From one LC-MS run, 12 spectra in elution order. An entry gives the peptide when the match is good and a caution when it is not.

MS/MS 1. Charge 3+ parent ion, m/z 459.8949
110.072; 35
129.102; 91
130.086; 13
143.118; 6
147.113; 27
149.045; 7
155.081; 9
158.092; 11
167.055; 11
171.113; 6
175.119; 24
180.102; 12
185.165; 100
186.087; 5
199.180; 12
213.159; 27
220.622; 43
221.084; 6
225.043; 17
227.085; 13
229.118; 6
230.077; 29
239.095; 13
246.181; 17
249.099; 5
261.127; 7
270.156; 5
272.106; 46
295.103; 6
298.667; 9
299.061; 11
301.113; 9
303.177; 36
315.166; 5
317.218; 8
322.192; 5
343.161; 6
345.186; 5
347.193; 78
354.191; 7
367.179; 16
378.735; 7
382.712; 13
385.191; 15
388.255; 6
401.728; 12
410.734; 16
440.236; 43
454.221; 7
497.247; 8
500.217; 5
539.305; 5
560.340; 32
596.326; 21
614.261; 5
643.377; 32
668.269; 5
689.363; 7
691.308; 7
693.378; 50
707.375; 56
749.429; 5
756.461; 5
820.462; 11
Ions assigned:
y1	175.119
y3	303.177
y4	440.236
y4++	220.622
y5	539.305
y5++	270.156
y6	596.326
y6++	298.667
y7	693.378
y7++	347.193
y8++	382.712
y10++	497.247
b2	272.106
b3	385.191
b4	500.217
b5	614.261
y1-NH3	158.092
b3-H2O	367.179
b6-NH3	668.269
precursor-NH3+++	454.221
int. PG	155.081
int. NA	186.087
int. ID	229.118
int. DN	230.077
int. DNA	301.113
int. IDN	343.161
H immonium	110.072
Best hit: C(+39.99)KIDNAPGVHGAR (likely)

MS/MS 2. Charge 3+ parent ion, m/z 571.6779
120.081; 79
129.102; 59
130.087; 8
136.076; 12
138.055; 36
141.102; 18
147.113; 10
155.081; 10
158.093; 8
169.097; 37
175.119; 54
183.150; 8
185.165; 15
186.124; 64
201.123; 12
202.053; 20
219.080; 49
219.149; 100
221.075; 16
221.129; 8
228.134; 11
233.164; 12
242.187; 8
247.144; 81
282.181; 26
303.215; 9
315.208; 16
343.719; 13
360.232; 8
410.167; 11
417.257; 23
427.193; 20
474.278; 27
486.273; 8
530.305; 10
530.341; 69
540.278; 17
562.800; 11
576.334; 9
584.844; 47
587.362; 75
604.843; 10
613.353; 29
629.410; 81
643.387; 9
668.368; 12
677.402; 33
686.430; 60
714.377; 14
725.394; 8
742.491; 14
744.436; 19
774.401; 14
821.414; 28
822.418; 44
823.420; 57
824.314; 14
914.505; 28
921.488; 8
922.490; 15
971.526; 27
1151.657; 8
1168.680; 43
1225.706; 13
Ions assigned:
y1	175.119
y2	303.215
y3	417.257
y4	530.341
y5	629.410
y5++	315.208
y6	742.491
y11	1168.680
y11++	584.844
y12++	677.402
b2	247.144
b3	360.232
b9	971.526
b9++	486.273
y1-NH3	158.093
y11-NH3	1151.657
y11-NH3++	576.334
a2	219.149
int. PG	155.081
int. NI	228.134
int. PGTGN	427.193
int. PGTGNI	540.278
F immonium	120.081
Best hit: VFIK(+57.02)PGTGNIVINKR (likely)

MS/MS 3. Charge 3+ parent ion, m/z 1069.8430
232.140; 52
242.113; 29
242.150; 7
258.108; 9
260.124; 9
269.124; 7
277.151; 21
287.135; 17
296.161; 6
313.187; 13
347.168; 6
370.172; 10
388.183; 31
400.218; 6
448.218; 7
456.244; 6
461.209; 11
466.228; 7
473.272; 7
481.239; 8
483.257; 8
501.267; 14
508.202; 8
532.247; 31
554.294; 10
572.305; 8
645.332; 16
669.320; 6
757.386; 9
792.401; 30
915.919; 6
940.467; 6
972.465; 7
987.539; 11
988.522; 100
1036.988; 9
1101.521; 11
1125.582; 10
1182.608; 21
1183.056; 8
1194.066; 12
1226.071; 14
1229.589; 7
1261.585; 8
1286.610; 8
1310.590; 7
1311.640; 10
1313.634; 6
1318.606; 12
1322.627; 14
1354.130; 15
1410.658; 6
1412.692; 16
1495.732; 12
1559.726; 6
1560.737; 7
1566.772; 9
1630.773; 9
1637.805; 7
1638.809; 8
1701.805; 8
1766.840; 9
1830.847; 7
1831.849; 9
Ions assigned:
y2	232.140
y3	347.168
y4	461.209
y5	532.247
y6	645.332
y7	792.401
y9	988.522
y10	1125.582
y11	1182.608
y12	1311.640
y13	1412.692
y14	1559.726
y15	1630.773
y16	1701.805
y17	1830.847
y17++	915.919
y18++	972.465
y19++	1036.988
y22++	1226.071
y23++	1261.585
y24++	1318.606
y25++	1354.130
y26++	1410.658
b3	260.124
b4	388.183
b5	501.267
b6	572.305
b8	757.386
y14-CH4SO	1495.732
y15-CH4SO	1566.772
y16-CH4SO	1637.805
y17-CH4SO	1766.840
y18-CH4SO++	940.467
y22-CH4SO++	1194.066
y23-CH4SO++	1229.589
y24-CH4SO++	1286.610
b3-H2O	242.113
b4-H2O	370.172
b5-H2O	483.257
b6-H2O	554.294
b7-NH3	669.320
a5	473.272
int. QL	242.150
int. QE	258.108
int. SAQ-H2O	269.124
int. SAQ	287.135
int. AQL	313.187
int. SAQL	400.218
int. SYQE	508.202
y14 isotope	1560.737
y16-CH4SO isotope	1638.809
y17 isotope	1831.849
Best hit: TSAQLANASYQEIEAAM(+15.99)TEGHPVFIANN(+0.98)GR (confident)
Calculated monoisotopic mass: 3206.4939 Da; Organism: Aliivibrio salmonicida; Order not fixed by the main ion series: T1-A3, S9-Q11, P22-V23, G29-R30

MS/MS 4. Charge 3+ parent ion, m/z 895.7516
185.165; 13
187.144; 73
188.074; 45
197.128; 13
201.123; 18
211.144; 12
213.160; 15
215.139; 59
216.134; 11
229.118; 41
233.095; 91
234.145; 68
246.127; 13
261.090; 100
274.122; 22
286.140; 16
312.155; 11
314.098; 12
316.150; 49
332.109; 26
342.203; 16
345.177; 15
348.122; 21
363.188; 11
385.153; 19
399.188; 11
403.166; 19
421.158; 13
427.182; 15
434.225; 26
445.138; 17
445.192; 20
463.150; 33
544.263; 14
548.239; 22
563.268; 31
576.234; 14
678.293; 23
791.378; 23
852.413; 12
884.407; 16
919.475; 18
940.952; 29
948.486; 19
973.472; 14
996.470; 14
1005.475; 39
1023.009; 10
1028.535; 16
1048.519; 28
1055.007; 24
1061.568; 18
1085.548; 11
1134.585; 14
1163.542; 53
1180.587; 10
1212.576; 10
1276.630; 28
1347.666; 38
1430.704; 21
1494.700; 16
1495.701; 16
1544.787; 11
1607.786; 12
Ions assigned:
y2	234.145
y3	363.188
y4	434.225
y5	563.268
y6	678.293
y7	791.378
y8	919.475
y9	1048.519
y10	1163.542
y11	1276.630
y12	1347.666
y13	1494.700
y14	1607.786
y15++	884.407
y16++	940.952
y17++	1005.475
y18++	1055.007
y21++	1212.576
b2	261.090
b3	348.122
b4	463.150
b5	576.234
y2-H2O	216.134
y3-H2O	345.177
y13-CH4SO	1430.704
y15-CH4SO++	852.413
y17-CH4SO++	973.472
y17-H2O++	996.470
y18-CH4SO++	1023.009
y21-CH4SO++	1180.587
b4-H2O	445.138
a2	233.095
a5	548.239
int. LV-CO	185.165
int. DL-CO	201.123
int. LV	213.160
int. DL	229.118
int. LC(+57.02)-CO	246.127
int. LC(+57.02)	274.122
int. ESD-H2O	314.098
int. SDL	316.150
int. ESD	332.109
int. LVE	342.203
int. ELC(+57.02)-H2O	385.153
int. ELC(+57.02)	403.166
int. C(+57.02)LM(+15.99)	421.158
int. ESDL	445.192
y13 isotope	1495.701
Best hit: MESDLVELC(+57.02)LM(+15.99)AIDEKLDEAESK at M+1 (confident)
Calculated monoisotopic mass: 2683.2278 Da; Organism: Aliivibrio salmonicida; Order not fixed by the main ion series: M1-E2, S22-K23

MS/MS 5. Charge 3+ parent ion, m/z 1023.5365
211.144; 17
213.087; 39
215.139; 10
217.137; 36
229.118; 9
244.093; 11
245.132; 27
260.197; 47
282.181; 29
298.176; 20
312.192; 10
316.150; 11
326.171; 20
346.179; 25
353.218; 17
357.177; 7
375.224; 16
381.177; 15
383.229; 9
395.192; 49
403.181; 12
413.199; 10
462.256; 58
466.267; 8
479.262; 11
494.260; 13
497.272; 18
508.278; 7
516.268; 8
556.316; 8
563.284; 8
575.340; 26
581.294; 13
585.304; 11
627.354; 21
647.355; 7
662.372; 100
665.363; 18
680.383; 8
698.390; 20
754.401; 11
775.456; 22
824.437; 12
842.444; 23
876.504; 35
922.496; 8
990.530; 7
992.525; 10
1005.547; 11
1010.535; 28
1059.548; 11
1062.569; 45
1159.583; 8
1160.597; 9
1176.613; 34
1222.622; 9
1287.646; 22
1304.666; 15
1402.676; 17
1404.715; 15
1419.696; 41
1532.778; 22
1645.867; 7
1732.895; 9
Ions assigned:
y2	260.197
y3	375.224
y4	462.256
y5	575.340
y6	662.372
y7	775.456
y8	876.504
y9	1005.547
y10	1062.569
y11	1176.613
y12	1304.666
y13	1419.696
y14	1532.778
y15	1645.867
y16	1732.895
b2	245.132
b3	346.179
b5	556.316
b6	627.354
b7	698.390
b9	842.444
b11	1010.535
b13	1222.622
y11-NH3	1159.583
y12-NH3	1287.646
y13-NH3	1402.676
b7-H2O	680.383
b9-H2O	824.437
b11-H2O	992.525
b15-H2O	1404.715
a2	217.137
int. PL	211.144
int. PD	213.087
int. IT	215.139
int. DI	229.118
int. DQ	244.093
int. PLA	282.181
int. ITP	312.192
int. DIS	316.150
int. PDI	326.171
int. PLAA	353.218
int. LDQ	357.177
int. PAPD	381.177
int. TPLA	383.229
int. SLSD	403.181
int. PAPDI	494.260
int. PLAAGS	497.272
int. PAPDIS	581.294
Best hit: MITPLAAGSPAPDISLLDQNGETISLSDLK at M+1 (confident)
Calculated monoisotopic mass: 3066.5795 Da; Organism: Aliivibrio salmonicida; Order not fixed by the main ion series: M1-I2, P4-L5, G8-S9, P10-A11, P12-D13, L29-K30

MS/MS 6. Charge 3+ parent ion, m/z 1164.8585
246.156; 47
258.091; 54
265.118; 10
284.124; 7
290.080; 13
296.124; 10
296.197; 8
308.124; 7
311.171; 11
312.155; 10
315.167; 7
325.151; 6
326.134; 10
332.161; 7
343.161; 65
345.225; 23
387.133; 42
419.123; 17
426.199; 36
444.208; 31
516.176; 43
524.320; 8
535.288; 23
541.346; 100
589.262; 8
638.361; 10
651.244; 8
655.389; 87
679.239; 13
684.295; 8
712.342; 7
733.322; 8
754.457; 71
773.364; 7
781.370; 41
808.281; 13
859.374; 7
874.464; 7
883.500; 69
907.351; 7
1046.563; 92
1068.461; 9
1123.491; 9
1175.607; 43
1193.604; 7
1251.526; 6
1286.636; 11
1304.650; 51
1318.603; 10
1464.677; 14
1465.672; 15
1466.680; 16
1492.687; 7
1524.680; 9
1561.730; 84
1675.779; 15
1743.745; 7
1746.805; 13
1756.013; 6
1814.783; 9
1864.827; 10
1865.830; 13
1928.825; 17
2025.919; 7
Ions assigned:
y2	246.156
y3	345.225
y5	541.346
y6	655.389
y7	754.457
y8	883.500
y9	1046.563
y10	1175.607
y11	1304.650
y12	1464.677
y13	1561.730
y13++	781.370
y14	1675.779
y15	1746.805
b3	343.161
b4	444.208
b9	1068.461
b11	1318.603
b12++	733.322
b14	1743.745
b15	1814.783
b16	1928.825
y5-NH3	524.320
y6-NH3	638.361
y11-H2O	1286.636
b3-H2O	325.151
b3-NH3	326.134
b4-H2O	426.199
b5-H2O	589.262
b16-CH4SO	1864.827
a3	315.167
int. PC(+57.02)	258.091
int. TY	265.118
int. C(+57.02)E	290.080
int. PVV	296.197
int. VNP	311.171
int. PC(+57.02)E	387.133
int. C(+57.02)EE	419.123
int. PC(+57.02)EE	516.176
int. PC(+57.02)EEY	679.239
int. PC(+57.02)EEYE	808.281
y12 isotope	1465.672
y12 2nd isotope	1466.680
b16-CH4SO isotope	1865.830
Best hit: NDLTYAENFLHM(+15.99)MFANPC(+57.02)EEYEVNPVVAR at M+3 (likely); else NDLTYAENFLHMM(+15.99)FANPC(+57.02)EEYEVNPVVAR at M+3 (unlikely)
Same sequence; the site is what is uncertain.
Organism: Aliivibrio salmonicida

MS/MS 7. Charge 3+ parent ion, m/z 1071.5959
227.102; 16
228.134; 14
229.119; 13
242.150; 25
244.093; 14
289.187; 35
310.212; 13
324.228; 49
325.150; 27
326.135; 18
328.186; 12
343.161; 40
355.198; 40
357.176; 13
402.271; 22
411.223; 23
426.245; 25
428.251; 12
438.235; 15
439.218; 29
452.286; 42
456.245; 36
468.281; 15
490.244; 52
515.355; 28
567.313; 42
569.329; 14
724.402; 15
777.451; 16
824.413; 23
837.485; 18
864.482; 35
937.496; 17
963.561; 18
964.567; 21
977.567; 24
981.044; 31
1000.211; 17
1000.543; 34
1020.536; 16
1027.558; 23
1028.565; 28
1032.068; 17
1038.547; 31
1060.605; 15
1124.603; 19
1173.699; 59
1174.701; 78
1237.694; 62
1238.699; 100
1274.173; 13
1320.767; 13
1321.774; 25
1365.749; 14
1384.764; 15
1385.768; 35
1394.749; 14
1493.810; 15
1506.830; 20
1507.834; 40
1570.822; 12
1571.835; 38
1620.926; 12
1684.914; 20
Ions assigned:
y3	289.187
y4	402.271
y5	515.355
y7	777.451
y8	864.482
y9	977.567
y10	1124.603
y11	1237.694
y12	1365.749
y13	1493.810
y17++	981.044
y22++	1274.173
y24++	1394.749
y26+++	1000.211
b3	310.212
y10-CH4SO	1060.605
int. PLL	324.228
int. PEK	355.198
int. LQD	357.176
int. PLLQ	452.286
int. TPEK	456.245
int. PEKI	468.281
int. PLLQD	567.313
int. PEKIQQ	724.402
y26+++ isotope	1000.543
y11 isotope	1238.699
Best hit: LVPLLQDQELTPEKIQQLM(+15.99)LSFDLLAAK at M+2 (confident)
Calculated monoisotopic mass: 3209.7621 Da; Organism: Aliivibrio salmonicida; Order not fixed by the main ion series: L1-V2, L5-Q6, D7-T11, P12-I15, F22-D23, A26-K28

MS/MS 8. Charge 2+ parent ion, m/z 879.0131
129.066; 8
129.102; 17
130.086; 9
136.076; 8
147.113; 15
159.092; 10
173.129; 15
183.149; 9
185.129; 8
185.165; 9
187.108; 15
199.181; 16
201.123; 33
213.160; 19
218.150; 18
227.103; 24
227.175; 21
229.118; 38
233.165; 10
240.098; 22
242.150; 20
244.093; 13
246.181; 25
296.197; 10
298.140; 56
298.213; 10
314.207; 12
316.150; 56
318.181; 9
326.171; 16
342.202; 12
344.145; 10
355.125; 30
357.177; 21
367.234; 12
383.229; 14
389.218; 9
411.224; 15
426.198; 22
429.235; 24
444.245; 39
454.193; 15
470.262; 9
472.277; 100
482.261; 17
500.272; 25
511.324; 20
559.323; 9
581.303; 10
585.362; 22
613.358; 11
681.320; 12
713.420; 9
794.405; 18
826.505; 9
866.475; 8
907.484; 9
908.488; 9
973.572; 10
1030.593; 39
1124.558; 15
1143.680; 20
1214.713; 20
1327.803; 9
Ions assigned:
y1	147.113
y2	246.181
y4	472.277
y5	585.362
y6	713.420
y7	826.505
y8	973.572
y9	1030.593
y10	1143.680
y11	1214.713
y12	1327.803
b2	229.118
b3	316.150
b4	429.235
b6	613.358
y1-H2O	129.102
y1-NH3	130.086
b3-H2O	298.140
b4-H2O	411.224
a2	201.123
int. LA	185.129
int. LL-CO	199.181
int. PE	227.103
int. LL	227.175
int. IQ	242.150
int. SLL-H2O	296.197
int. LLA	298.213
int. SLL	314.207
int. LGF	318.181
int. PEV	326.171
int. FIQ	389.218
Best hit: IDSLLALGFIQLPEVK at M+1 (probable)
Calculated monoisotopic mass: 1755.0182 Da; Organism: Aliivibrio salmonicida; Order not fixed by the main ion series: I1-D2, P13-E14

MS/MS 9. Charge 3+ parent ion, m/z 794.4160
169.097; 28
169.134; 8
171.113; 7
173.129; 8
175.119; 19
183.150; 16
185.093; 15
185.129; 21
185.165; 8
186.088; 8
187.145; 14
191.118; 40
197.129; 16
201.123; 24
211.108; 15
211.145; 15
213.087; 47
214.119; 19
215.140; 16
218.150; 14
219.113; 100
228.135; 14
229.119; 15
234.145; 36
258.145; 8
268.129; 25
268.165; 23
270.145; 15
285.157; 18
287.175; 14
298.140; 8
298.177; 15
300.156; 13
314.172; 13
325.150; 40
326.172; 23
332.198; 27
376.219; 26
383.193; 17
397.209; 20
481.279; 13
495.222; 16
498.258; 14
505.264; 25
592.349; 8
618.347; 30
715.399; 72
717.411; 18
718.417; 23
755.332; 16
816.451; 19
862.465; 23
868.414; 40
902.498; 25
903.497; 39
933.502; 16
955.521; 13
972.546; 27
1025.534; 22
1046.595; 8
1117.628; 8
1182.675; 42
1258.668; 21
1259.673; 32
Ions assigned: nothing assigned
Best hit: unidentified

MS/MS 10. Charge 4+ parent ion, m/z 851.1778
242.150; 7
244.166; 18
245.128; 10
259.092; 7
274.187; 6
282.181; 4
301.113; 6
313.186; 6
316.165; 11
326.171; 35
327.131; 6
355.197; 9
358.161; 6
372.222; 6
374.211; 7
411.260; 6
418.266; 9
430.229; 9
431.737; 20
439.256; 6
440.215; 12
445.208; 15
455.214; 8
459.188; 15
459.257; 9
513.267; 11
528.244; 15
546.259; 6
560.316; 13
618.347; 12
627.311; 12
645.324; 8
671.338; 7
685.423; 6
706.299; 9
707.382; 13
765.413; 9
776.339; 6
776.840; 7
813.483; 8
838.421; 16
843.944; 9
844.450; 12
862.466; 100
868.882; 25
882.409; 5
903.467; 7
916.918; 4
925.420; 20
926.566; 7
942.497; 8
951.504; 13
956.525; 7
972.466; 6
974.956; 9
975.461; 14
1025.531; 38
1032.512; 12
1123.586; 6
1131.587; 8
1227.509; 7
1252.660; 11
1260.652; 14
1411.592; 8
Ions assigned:
y4	418.266
y6	618.347
y7	765.413
y8	862.466
y8++	431.737
y9	1025.531
y9++	513.267
y11	1252.660
b3	301.113
b13	1411.592
b13++	706.299
b16++	868.882
b17++	925.420
b18++	974.956
y8-H2O	844.450
int. PF	245.128
int. VVN	313.186
int. PFA	316.165
int. PID	326.171
int. PIDI	439.256
int. NPID	440.215
int. PFAE	445.208
int. PFAET	546.259
int. PFAETV	645.324
b18++ isotope	975.461
Best hit: GQDDGIM(+15.99)EQHGINPIDIVVVNLYPFAETVAK at M+3 (likely); else GQDDGIM(+15.99)EQHGINPIDIVVVN(+0.98)LYPFAETVAK at M+2 (unlikely)
A deamidated peptide is hard to tell from a heavier isotope of the unmodified one.
Organism: Aliivibrio salmonicida

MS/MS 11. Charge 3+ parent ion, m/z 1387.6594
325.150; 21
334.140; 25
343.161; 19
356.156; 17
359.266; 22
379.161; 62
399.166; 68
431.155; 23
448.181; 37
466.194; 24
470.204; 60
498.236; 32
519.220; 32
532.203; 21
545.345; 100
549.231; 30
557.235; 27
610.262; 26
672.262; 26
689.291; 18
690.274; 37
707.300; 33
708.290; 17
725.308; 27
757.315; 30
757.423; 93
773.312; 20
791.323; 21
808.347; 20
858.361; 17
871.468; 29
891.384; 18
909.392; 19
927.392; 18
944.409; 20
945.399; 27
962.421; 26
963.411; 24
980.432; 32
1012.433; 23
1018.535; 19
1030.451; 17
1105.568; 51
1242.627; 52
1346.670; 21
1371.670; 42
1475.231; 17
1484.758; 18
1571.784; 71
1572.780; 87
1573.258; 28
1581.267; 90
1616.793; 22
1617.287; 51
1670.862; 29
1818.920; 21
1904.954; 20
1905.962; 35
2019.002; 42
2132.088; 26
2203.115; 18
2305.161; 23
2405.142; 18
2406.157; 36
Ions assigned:
y3	359.266
y4	545.345
y6	757.423
y7	871.468
y8	1018.535
y9	1105.568
y10	1242.627
y11	1371.670
y12	1484.758
y13	1571.784
y14	1670.862
y16	1904.954
y17	2019.002
y18	2132.088
y19	2203.115
y24++	1346.670
y26++	1475.231
y28++	1581.267
y29++	1616.793
b3	379.161
b4	466.194
b7	725.308
b4-H2O	448.181
b5-H2O	549.231
b7-H2O	707.300
b7-NH3	708.290
b8-H2O	808.347
b9-H2O	909.392
b10-H2O	980.432
int. PDW	399.166
int. APDW	470.204
int. PDWV	498.236
int. PDWAS	557.235
y13 isotope	1572.780
y29++ isotope	1617.287
y16 isotope	1905.962
Best hit: TNYSTSATTAPDWASAETTALNSFVSLEHSFNPDWVIK at M+2 (confident)
Calculated monoisotopic mass: 4157.9494 Da; Organism: Aliivibrio salmonicida; Order not fixed by the main ion series: T1-Y3, T5-A7, P11-D12, W13-A14, S15-T19, S23-F24, P33-D34, V36-K38

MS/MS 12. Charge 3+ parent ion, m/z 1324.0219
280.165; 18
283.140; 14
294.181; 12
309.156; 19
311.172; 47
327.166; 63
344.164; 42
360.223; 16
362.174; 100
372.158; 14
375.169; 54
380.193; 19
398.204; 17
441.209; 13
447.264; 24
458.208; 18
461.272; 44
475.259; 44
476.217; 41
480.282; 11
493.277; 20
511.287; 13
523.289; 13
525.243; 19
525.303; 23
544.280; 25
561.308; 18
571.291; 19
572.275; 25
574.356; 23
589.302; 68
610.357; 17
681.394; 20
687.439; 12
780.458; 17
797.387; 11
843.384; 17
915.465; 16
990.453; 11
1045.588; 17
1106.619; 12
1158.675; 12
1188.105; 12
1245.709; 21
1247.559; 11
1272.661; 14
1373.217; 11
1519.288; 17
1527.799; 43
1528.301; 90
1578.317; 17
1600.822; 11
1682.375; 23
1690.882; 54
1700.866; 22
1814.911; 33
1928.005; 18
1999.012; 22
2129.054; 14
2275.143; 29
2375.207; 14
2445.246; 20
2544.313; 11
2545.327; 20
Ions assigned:
y3	360.223
y4	461.272
y5	574.356
y6	687.439
y9	1045.588
y10	1158.675
y11	1245.709
y15	1700.866
y16	1814.911
y17	1928.005
y18	1999.012
y20	2275.143
y22	2445.246
y23	2544.313
y23++	1272.661
y28++	1527.799
y29++	1578.317
y31++	1690.882
b3	362.174
b4	475.259
b5	589.302
b8	915.465
y28-NH3++	1519.288
y31-NH3++	1682.375
b3-H2O	344.164
b5-CH4SO	525.303
b5-H2O	571.291
b5-NH3	572.275
b7-NH3	797.387
a4	447.264
a5	561.308
int. PQT-H2O	309.156
int. PVN	311.172
int. PQT	327.166
int. M(+15.99)LN	375.169
int. PVNS	398.204
int. NPQT	441.209
int. TM(+15.99)LN	476.217
int. PVNSI	511.287
int. PQTPV	523.289
int. PVNSIV	610.357
y28++ isotope	1528.301
y23 isotope	2545.327
Best hit: ITM(+15.99)LNPQTPVNSIVAVFEAINTC(+57.02)GHSITEQLLTNVK at M+1 (confident)
Calculated monoisotopic mass: 3968.0387 Da; Organism: Aliivibrio salmonicida; Order not fixed by the main ion series: I1-M3, P6-Q7, P9-I13, A15-V16, F17-E18, T22-H25, T28-Q30, N34-K36

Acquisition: This one is from Aliivibrio salmonicida LFI1238. Recorded for this sample: strain: LFI1238; medium: minimal medium with 1% beta-chitin as sole carbon source; time: mid-exponential phase. Digest: trypsin. MS instrument: Q Exactive | fragmentation: HCD.